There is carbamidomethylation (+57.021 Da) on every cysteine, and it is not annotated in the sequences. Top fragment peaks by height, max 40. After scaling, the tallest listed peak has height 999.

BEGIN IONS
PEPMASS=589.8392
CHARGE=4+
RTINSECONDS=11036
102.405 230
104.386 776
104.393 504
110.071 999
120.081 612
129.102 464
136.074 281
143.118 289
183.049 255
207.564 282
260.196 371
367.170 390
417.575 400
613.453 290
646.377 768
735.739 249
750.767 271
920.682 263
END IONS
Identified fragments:
y2 +LK 260.196
y6 646.377
b4 367.170
y1-H2O 129.102
H immonium 110.071
Peptide candidates:
1) SAAHPLRPVVLIGDNGLTDAVLK, 0.60

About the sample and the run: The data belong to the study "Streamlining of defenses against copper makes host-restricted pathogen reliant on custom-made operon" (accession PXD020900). The sample originates from Bordetella bronchiseptica. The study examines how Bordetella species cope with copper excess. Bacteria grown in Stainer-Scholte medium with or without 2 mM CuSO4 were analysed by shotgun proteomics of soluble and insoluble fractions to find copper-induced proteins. Sample conditions: material: cells; medium: Stainer-Scholte medium. Digested with trypsin. Instrument | Q Exactive.